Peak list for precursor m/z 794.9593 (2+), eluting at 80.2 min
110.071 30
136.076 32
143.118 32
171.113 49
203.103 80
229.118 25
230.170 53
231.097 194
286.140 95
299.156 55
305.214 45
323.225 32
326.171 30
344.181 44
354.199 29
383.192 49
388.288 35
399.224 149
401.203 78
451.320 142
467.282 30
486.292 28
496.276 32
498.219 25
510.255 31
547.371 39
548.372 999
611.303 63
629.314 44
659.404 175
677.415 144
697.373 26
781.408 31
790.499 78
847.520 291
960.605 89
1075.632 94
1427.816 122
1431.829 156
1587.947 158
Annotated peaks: 451.320 [y1 +K(+304.21)] | 548.372 [y2 +P] | 677.415 [y3 +E] | 790.499 [y4 +L] | 847.520 [y5 +G] | 960.605 [y6 +L] | 1075.632 [y7 +D] | 231.097 [b2 +TE] | 344.181 [b3 +L] | 401.203 [b4 +G] | 629.314 [b6 +LD] | 659.404 [y3-H2O] | 326.171 [b3-H2O] | 383.192 [b4-H2O] | 496.276 [b5-H2O] | 611.303 [b6-H2O] | 781.408 [b8-H2O] | 203.103 [a2] | 143.118 [int. LG-CO] | 171.113 [int. LG] | 229.118 [int. LD] | 286.140 [int. GLD] | 399.224 [int. LGLD] | 305.214 [intact tag]
Match: TELGLDLGLEPK(+304.21) - secure
Monoisotopic mass: 1587.9044 Da
Cleavages seen: 10 of 11
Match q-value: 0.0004
Protein match: Protein LYRIC (Mtdh, Q9Z1W6)
Protein positions: 34-45
Observed mass: 1587.904 Da

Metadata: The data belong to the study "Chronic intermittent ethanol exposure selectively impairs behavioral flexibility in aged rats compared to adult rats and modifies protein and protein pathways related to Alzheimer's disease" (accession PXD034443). The specimen is from Rattus norvegicus. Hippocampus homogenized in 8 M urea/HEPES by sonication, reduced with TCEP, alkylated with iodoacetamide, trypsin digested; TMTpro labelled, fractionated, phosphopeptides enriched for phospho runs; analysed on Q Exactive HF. Recorded for this sample: material: hippocampus; time: young adult (8 weeks old at start); tmt mix: ethanol gavage and water gavage rats; fraction: 17. The proteins were cleaved with trypsin. The mass spectrometer used for acquisition was Q Exactive HF.